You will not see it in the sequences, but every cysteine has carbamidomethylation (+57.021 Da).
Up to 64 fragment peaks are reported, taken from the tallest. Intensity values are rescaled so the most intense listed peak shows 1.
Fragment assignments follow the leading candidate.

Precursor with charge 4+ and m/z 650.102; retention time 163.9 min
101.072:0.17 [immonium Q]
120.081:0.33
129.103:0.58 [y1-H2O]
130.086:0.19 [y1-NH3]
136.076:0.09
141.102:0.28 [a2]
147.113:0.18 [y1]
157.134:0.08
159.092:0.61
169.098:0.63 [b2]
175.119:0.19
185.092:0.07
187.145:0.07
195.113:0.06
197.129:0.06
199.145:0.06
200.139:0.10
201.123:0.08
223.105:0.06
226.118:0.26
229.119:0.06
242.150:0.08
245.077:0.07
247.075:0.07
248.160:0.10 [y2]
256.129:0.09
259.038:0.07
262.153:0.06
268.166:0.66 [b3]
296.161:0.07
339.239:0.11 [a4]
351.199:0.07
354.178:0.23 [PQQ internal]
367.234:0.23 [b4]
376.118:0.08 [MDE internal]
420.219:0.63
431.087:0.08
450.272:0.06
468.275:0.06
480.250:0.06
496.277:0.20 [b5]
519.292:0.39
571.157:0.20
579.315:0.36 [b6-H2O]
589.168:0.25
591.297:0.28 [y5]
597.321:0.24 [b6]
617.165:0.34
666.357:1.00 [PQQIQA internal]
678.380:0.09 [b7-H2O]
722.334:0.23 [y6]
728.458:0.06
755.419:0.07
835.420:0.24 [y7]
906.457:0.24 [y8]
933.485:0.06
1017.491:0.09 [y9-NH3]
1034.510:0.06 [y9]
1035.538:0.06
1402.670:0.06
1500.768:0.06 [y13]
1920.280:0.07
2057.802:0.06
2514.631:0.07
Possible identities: {"PAVVETVTTAKPQQIQALMDEVTK": "confident, 99%"}
Formula: C113H193N29O38S
Monoisotopic mass: 2596.3782 Da
Explained intensity: 55%
Protein's organism: Homo sapiens
Measured neutral mass: 2596.379 Da

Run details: The sample comes from Homo sapiens. Sample conditions: strain: primary human umbilical vein endothelial cells (HUVEC); material: cells; extract: nuclear protein fraction; treatment: untreated control; method: Q Exactive, data-dependent label-free. Digested with trypsin. For these spectra the fragmentation method was HCD.